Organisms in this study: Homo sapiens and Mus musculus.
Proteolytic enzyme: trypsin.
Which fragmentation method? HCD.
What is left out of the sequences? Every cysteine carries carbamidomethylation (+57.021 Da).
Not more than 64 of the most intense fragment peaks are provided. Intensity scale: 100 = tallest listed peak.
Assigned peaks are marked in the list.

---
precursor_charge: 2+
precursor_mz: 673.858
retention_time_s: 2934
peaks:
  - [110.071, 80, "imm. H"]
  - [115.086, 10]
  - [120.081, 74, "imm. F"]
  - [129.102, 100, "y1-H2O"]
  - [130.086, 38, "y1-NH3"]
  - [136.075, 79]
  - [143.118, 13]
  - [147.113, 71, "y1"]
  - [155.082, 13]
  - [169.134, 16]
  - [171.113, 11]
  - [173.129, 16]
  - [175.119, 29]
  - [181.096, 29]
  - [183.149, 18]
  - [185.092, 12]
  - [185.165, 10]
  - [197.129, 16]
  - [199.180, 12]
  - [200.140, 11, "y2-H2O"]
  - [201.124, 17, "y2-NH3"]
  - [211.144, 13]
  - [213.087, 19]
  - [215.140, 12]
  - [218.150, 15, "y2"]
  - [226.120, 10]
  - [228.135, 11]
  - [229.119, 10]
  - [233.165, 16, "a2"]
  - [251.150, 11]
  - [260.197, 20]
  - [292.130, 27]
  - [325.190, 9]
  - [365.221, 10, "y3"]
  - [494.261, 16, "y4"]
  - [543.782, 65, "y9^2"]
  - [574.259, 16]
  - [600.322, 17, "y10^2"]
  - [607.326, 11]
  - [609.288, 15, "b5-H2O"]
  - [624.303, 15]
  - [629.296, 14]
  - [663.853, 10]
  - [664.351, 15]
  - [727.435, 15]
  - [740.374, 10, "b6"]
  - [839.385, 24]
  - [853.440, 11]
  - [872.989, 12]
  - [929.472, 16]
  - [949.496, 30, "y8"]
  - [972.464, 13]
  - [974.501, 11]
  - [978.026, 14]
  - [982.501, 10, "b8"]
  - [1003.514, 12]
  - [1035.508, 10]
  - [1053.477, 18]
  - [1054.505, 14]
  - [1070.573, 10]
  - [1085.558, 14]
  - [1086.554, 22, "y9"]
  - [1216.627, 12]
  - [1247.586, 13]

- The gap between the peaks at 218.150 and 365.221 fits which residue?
  They sit 147.071 apart, and that matches phenylalanine (F) (residue mass 147.068).

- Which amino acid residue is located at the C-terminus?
  That is lysine (K).

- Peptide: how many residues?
  A total of 11 residues.

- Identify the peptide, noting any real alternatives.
  FLHDNIIEFAK - 99%

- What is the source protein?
  Ethanolamine-phosphate phospho-lyase (Etnppl, Q8BWU8, Mus musculus), residues 83 to 93.